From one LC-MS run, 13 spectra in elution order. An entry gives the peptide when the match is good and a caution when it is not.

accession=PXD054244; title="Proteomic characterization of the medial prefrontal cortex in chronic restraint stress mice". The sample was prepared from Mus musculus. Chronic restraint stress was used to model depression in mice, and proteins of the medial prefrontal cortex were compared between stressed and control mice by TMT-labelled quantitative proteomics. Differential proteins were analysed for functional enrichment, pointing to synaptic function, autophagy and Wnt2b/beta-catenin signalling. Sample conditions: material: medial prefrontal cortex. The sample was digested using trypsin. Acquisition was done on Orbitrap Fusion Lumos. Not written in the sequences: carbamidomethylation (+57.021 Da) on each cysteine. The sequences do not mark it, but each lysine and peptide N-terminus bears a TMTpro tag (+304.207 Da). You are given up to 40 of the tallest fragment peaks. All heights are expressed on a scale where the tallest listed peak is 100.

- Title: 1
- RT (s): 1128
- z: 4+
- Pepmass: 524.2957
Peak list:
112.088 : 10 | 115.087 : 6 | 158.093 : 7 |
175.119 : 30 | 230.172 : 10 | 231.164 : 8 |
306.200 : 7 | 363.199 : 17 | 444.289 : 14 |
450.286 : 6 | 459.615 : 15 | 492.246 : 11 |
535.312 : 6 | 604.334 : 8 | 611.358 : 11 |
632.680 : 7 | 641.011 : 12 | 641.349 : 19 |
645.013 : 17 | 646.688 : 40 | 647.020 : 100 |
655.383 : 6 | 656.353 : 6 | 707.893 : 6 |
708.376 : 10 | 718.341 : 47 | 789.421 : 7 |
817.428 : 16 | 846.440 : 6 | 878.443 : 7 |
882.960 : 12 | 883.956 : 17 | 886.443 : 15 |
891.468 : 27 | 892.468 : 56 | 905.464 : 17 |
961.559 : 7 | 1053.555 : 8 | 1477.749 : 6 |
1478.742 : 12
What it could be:
- RPGGSQGKPEETSR | 0.90
PTMs: only the fixed ones
Mass error: +3.0 ppm
Protein's organism: Mus musculus
What each peak is:
* 175.119 = y1
* 363.199 = y3
* 492.246 = y4
* 718.341 = y6
* 604.334 = y8²⁺
* 817.428 = y13²⁺
* 231.164 = b1²⁺
* 459.615 = b8³⁺
* 158.093 = y1-NH3
* 655.383 = b4-NH3
* 112.088 = imm R-NH3

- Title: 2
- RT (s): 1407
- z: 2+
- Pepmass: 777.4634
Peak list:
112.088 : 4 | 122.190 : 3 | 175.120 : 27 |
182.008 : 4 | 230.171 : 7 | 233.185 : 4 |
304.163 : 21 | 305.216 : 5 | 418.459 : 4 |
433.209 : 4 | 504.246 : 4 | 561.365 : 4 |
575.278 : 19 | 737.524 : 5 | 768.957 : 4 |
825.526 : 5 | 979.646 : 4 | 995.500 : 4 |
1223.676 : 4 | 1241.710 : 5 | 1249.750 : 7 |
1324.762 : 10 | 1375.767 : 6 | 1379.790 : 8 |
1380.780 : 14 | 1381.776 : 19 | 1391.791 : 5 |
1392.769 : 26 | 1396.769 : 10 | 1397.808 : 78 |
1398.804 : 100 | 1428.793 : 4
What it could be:
- KLEAAEER | 0.99
PTMs: only the fixed ones
Mass error: +3.4 ppm
What each peak is:
* 175.120 = y1
* 304.163 = y2
* 433.209 = y3
* 504.246 = y4
* 575.278 = y5
* 737.524 = b1
* 979.646 = b3
* 561.365 = b5²⁺
* 1379.790 = b7
* 768.957 = precursor-NH3²⁺
* 112.088 = imm R-NH3
* 305.216 = tag ion

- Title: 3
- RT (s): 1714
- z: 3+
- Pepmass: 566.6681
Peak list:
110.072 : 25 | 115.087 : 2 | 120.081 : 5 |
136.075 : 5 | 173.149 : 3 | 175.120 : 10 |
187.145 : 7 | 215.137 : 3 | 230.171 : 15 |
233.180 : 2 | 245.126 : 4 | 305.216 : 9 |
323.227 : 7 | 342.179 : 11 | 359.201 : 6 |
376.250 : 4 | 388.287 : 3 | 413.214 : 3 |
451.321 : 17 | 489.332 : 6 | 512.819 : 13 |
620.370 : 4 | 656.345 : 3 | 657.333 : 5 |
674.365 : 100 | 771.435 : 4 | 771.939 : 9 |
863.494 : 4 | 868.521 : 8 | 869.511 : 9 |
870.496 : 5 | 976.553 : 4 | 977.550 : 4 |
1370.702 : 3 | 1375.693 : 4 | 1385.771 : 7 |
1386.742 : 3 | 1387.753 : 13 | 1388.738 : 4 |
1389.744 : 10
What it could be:
- ATKDPFAPSR | 0.90
PTMs: only the fixed ones
Mass error: +4.0 ppm
Protein's organism: Mus musculus
What each peak is:
* 175.120 = y1
* 359.201 = y3
* 674.365 = y6
* 376.250 = b1
* 512.819 = b4²⁺
* 245.126 = y2-NH3
* 342.179 = y3-NH3
* 413.214 = y4-NH3
* 656.345 = y6-H2O
* 657.333 = y6-NH3
* 120.081 = imm F
* 305.216 = tag ion

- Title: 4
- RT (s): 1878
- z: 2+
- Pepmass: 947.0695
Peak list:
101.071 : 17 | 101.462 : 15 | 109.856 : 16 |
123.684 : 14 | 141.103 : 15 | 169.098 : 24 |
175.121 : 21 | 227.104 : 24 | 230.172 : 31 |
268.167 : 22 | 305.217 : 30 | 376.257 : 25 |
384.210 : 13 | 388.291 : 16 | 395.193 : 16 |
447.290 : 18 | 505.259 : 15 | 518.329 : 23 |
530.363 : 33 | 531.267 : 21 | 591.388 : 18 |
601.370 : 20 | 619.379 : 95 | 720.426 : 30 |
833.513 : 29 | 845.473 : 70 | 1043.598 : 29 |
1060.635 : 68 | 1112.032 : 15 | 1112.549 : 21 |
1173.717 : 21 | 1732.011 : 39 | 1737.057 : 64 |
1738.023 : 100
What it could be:
- SSGALLPKPQMR | 0.90
PTMs: only the fixed ones
Mass error: +4.3 ppm
Protein's organism: Mus musculus
What each peak is:
* 175.121 = y1
* 1060.635 = y6
* 1173.717 = y7
* 720.426 = b5
* 833.513 = b6
* 1043.598 = y6-NH3
* 101.071 = imm Q
* 305.217 = tag ion

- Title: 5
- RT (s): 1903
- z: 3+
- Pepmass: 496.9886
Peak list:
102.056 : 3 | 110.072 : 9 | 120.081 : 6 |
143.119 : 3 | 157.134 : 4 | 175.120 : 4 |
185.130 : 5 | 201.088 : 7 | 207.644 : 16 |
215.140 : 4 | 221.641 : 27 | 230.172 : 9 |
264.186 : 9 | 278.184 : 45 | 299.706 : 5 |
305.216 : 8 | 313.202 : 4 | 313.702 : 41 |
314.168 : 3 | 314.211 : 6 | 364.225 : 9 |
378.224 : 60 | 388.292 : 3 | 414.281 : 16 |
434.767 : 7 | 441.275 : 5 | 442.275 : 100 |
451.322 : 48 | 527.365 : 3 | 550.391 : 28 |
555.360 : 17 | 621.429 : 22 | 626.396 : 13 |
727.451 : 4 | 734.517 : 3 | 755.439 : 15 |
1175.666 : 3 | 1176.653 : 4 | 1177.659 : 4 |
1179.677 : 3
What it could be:
- HLAELAVK | 0.99
PTMs: only the fixed ones
Mass error: +8.0 ppm
Protein's organism: Mus musculus
What each peak is:
* 451.322 = y1
* 550.391 = y2
* 621.429 = y3
* 734.517 = y4
* 442.275 = b1
* 221.641 = b1²⁺
* 555.360 = b2
* 278.184 = b2²⁺
* 626.396 = b3
* 313.702 = b3²⁺
* 755.439 = b4
* 378.224 = b4²⁺
* 434.767 = b5²⁺
* 414.281 = a1
* 527.365 = a2
* 157.134 = int LA-CO
* 185.130 = int LA
* 201.088 = int AE
* 102.056 = imm E
* 110.072 = imm H
* 305.216 = tag ion

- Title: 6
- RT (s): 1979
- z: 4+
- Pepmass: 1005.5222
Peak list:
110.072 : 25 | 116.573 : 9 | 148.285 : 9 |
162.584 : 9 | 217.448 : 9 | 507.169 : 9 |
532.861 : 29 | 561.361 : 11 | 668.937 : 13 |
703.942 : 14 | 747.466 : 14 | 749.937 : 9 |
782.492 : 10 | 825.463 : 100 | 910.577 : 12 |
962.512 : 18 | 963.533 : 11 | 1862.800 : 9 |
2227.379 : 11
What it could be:
- KVLDGLTASSPGSGSSSGSNSGGAGSGSVHPGGTAGLPR | 0.60
What each peak is:
* 825.463 = y9
* 962.512 = y10
* 532.861 = b4²⁺
* 561.361 = b5²⁺
* 703.942 = b8²⁺
* 747.466 = b9²⁺
* 110.072 = imm H

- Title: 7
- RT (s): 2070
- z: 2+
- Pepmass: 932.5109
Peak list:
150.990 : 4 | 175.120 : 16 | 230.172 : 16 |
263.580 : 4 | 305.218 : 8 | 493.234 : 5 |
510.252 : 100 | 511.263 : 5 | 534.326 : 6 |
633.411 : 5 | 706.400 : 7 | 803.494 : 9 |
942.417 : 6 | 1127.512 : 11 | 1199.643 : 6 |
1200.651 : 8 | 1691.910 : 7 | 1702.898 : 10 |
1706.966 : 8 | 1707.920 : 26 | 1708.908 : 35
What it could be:
- KGQMSVDGFMR | 0.99
PTMs: only the fixed ones
Mass error: +4.3 ppm
What each peak is:
* 175.120 = y1
* 510.252 = y4
* 942.417 = y8
* 1127.512 = y10
* 706.400 = b8²⁺
* 305.218 = tag ion

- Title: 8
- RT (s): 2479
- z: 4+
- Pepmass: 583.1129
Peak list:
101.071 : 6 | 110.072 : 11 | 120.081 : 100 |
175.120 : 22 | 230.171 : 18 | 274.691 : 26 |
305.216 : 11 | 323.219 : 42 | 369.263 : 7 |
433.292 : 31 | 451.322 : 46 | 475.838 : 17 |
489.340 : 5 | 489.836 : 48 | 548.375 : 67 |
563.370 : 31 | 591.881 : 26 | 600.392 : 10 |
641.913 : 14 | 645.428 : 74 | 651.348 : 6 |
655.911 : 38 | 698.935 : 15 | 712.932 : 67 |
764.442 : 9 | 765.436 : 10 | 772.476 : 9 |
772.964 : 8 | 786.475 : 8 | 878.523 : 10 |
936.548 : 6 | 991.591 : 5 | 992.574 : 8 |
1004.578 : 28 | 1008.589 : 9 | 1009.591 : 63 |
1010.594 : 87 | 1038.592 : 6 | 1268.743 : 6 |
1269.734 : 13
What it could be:
- KQIFGQNFIPPK | 0.99
PTMs: only the fixed ones
Mass error: +3.7 ppm
Protein's organism: Mus musculus
What each peak is:
* 451.322 = y1
* 548.375 = y2
* 274.691 = y2²⁺
* 645.428 = y3
* 323.219 = y3²⁺
* 369.263 = b1²⁺
* 433.292 = b2²⁺
* 489.836 = b3²⁺
* 563.370 = b4²⁺
* 591.881 = b5²⁺
* 655.911 = b6²⁺
* 712.932 = b7²⁺
* 101.071 = imm Q
* 120.081 = imm F
* 305.216 = tag ion

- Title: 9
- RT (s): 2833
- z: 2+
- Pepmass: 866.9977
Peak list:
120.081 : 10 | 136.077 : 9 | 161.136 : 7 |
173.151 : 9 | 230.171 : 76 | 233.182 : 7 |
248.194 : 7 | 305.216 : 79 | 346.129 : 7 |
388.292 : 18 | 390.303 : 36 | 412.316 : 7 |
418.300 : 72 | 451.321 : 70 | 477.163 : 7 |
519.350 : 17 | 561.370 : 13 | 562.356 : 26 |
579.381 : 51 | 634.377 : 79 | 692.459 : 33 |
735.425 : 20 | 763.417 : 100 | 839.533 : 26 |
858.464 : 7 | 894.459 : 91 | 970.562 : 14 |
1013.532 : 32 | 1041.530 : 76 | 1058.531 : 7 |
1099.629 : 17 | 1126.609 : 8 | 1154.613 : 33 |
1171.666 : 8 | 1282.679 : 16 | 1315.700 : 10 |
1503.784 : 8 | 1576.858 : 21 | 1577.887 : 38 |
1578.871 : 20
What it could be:
- LTDEMFLQK | 0.99
PTMs: only the fixed ones
Mass error: +4.7 ppm
Protein's organism: Mus musculus
What each peak is:
* 451.321 = y1
* 579.381 = y2
* 692.459 = y3
* 839.533 = y4
* 1099.629 = y6
* 1315.700 = y8
* 418.300 = b1
* 519.350 = b2
* 634.377 = b3
* 763.417 = b4
* 894.459 = b5
* 1041.530 = b6
* 1154.613 = b7
* 1282.679 = b8
* 561.370 = y2-H2O
* 562.356 = y2-NH3
* 390.303 = a1
* 735.425 = a4
* 1013.532 = a6
* 346.129 = int TDE
* 477.163 = int TDEM
* 120.081 = imm F
* 305.216 = tag ion

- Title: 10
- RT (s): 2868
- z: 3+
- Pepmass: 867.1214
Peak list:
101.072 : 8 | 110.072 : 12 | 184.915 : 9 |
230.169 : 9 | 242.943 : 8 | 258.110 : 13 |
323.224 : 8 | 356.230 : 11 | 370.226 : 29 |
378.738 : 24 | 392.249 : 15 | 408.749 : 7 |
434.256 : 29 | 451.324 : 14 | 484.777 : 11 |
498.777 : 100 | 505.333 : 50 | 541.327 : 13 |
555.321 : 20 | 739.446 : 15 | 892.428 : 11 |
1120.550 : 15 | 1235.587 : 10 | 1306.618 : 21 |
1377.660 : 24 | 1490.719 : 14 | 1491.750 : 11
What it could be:
- SLPHQEILAADEVLQESEMR | 0.90
PTMs: only the fixed ones
Mass error: +5.4 ppm
What each peak is:
* 892.428 = y7
* 1120.550 = y9
* 1306.618 = y11
* 1490.719 = y13
* 392.249 = b1
* 505.333 = b2
* 739.446 = b4
* 370.226 = b4²⁺
* 434.256 = b5²⁺
* 498.777 = b6²⁺
* 555.321 = b7²⁺
* 258.110 = int QE
* 101.072 = imm Q
* 110.072 = imm H

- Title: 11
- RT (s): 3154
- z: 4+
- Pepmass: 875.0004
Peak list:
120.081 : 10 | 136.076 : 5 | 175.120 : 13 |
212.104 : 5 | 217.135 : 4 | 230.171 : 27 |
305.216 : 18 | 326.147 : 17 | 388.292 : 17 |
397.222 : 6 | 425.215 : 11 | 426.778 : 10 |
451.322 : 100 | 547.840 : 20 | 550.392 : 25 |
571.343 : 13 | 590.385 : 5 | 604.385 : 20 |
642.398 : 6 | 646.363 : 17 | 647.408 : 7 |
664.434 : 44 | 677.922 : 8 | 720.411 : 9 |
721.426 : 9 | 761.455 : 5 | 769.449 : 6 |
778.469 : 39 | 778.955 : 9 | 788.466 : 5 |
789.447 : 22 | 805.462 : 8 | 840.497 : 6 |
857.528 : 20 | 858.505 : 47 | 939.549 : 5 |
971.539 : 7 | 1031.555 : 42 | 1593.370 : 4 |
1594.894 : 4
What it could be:
- KDLELFSNPFSFKPEYAPISVR | 0.90
PTMs: only the fixed ones
Mass error: +3.9 ppm
Protein's organism: Mus musculus
What each peak is:
* 175.120 = y1
* 642.398 = y6
* 805.462 = y7
* 1031.555 = y9
* 971.539 = y14²⁺
* 426.778 = b2²⁺
* 547.840 = b4²⁺
* 604.385 = b5²⁺
* 677.922 = b6²⁺
* 769.449 = b8-H2O²⁺
* 120.081 = imm F
* 136.076 = imm Y
* 305.216 = tag ion

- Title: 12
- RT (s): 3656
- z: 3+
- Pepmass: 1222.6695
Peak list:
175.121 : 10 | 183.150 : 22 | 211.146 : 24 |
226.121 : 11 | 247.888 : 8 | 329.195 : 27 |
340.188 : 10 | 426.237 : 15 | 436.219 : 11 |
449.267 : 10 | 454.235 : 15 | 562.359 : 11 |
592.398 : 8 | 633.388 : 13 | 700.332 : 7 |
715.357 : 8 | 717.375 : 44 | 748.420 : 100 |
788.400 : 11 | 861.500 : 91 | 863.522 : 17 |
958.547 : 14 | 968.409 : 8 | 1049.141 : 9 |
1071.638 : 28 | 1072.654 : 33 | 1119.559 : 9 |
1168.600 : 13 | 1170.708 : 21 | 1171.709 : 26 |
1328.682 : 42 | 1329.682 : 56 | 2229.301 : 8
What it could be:
- GSLADLPLVPPTSAPLEFLDPLMGAAAPQYPGR | 0.90
PTMs: only the fixed ones
Mass error: +10.0 ppm
Protein's organism: Mus musculus
What each peak is:
* 175.121 = y1
* 329.195 = y3
* 717.375 = y6
* 788.400 = y7
* 1328.682 = y13
* 449.267 = b2
* 562.359 = b3
* 633.388 = b4
* 748.420 = b5
* 861.500 = b6
* 958.547 = b7
* 1071.638 = b8
* 1170.708 = b9
* 700.332 = y6-NH3
* 183.150 = int LP-CO
* 211.146 = int LP
* 226.121 = int PQ
* 340.188 = int PLE
* 1171.709 = b9+i
* 1329.682 = y13+i

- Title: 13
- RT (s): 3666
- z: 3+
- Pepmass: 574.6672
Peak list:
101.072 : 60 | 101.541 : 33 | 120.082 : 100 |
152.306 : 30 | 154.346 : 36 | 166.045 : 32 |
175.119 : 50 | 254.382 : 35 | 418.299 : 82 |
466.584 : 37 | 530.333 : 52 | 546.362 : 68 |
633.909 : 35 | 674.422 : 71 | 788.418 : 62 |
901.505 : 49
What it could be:
- LQQFIEELLER | 0.99
PTMs: only the fixed ones
Mass error: +6.6 ppm
Protein's organism: Mus musculus
What each peak is:
* 175.119 = y1
* 530.333 = y4
* 788.418 = y6
* 901.505 = y7
* 418.299 = b1
* 546.362 = b2
* 674.422 = b3
* 101.072 = imm Q
* 120.082 = imm F